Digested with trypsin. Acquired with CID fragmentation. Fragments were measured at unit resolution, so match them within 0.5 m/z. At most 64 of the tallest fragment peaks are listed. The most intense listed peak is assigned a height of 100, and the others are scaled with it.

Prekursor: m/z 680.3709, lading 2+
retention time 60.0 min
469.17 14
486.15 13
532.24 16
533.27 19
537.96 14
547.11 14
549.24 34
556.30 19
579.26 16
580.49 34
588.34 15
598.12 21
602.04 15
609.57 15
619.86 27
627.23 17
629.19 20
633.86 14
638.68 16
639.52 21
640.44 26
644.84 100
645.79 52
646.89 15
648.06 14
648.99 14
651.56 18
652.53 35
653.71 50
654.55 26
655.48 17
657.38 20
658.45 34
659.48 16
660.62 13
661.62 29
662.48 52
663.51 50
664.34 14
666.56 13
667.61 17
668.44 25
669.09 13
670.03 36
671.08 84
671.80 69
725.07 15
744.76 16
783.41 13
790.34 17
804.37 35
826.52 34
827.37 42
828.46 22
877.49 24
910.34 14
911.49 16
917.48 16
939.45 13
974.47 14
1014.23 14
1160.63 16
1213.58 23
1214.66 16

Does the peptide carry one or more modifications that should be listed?
None.

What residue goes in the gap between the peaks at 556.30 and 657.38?
The gap amounts to 101.08; the matching residue is threonine (T) at residue mass 101.05.

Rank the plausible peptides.
TVELLTDAAEGLK
How sure: 0.98

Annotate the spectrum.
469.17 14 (none)
486.15 13 (none)
532.24 16 (none)
533.27 19 (none)
537.96 14 (none)
547.11 14 (none)
549.24 34 (none)
556.30 19 (b5)
579.26 16 (none)
580.49 34 (y11^2)
588.34 15 (y6)
598.12 21 (none)
602.04 15 (none)
609.57 15 (none)
619.86 27 (none)
627.23 17 (none)
629.19 20 (none)
633.86 14 (none)
638.68 16 (none)
639.52 21 (none)
640.44 26 (none)
644.84 100 (none)
645.79 52 (none)
646.89 15 (none)
648.06 14 (none)
648.99 14 (none)
651.56 18 (none)
652.53 35 (none)
653.71 50 (none)
654.55 26 (none)
655.48 17 (none)
657.38 20 (b6)
658.45 34 (none)
659.48 16 (none)
660.62 13 (none)
661.62 29 (none)
662.48 52 (none)
663.51 50 (none)
664.34 14 (none)
666.56 13 (none)
667.61 17 (none)
668.44 25 (none)
669.09 13 (none)
670.03 36 (none)
671.08 84 (p-18^2)
671.80 69 (none)
725.07 15 (none)
744.76 16 (none)
783.41 13 (none)
790.34 17 (none)
804.37 35 (y8)
826.52 34 (none)
827.37 42 (none)
828.46 22 (none)
877.49 24 (none)
910.34 14 (none)
911.49 16 (none)
917.48 16 (y9)
939.45 13 (none)
974.47 14 (none)
1014.23 14 (none)
1160.63 16 (none)
1213.58 23 (b12)
1214.66 16 (b12 iso1)

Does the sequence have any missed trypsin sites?
Zero.

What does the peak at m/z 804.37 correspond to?
The ion y8 accounts for m/z 804.37: the last 8 residues (TDAAEGLK), charge 1+.

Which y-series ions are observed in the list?
y6, y8, y9 and y11.